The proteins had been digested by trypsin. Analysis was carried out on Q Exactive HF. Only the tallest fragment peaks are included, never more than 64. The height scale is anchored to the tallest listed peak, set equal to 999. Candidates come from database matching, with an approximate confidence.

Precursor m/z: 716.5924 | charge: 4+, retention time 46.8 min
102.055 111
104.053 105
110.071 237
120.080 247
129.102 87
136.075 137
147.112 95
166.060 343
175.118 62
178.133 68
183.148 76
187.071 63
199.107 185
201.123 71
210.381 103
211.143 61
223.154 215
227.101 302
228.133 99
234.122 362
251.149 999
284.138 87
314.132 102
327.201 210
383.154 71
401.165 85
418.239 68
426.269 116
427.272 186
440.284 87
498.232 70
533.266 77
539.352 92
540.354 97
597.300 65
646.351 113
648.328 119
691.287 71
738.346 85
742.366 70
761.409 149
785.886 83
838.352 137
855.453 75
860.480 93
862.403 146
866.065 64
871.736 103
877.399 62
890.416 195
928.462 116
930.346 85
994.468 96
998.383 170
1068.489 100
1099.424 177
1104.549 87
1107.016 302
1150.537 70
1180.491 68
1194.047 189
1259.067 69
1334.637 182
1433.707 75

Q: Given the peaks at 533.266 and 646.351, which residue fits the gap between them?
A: The residue mass of leucine or isoleucine (L/I) is 113.084, which matches the gap of 113.085.

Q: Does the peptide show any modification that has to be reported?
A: Modifications to report: none.

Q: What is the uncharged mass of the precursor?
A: 2862.340 Da, obtained as 4 × (m/z − 1.00728).

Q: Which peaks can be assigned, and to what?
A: y1 = 147.112 | y3 = 418.239 | y4 = 533.266 | y5 = 646.351 | y7 = 890.416 | y9 = 1104.549 | y11 = 1334.637 | y12 = 1433.707 | y13(2+) = 785.886 | y16(2+) = 928.462 | y19(2+) = 1107.016 | y19(3+) = 738.346 | y20(2+) = 1150.537 | y21(2+) = 1194.047 | y23(3+) = 871.736 | b2 = 251.149 | b8 = 877.399 | b11 = 1180.491 | y1-H2O = 129.102 | a2 = 223.154 | int PE-CO = 199.107 | int VT = 201.123 | int PE = 227.101 | int PES = 314.132 | int PESS = 401.165 | E immonium = 102.055 | M immonium = 104.053 | H immonium = 110.071

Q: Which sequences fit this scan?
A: LHPESSPEMGDIHVTETIEDIDRDK [99%]

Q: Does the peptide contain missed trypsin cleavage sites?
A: Missed cleavages: 1; C-terminal to R23.

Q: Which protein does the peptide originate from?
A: Reticulocalbin-3 (LOC116294961, A0A6P8HQ76, Actinia tenebrosa), residues 176 to 200.

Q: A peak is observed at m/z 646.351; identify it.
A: m/z 646.351 is y5: the last 5 residues (IDRDK), charge 1+.

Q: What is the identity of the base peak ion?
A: That's b2 at m/z 251.149, in other words the first 2 residues (LH), charge 1+.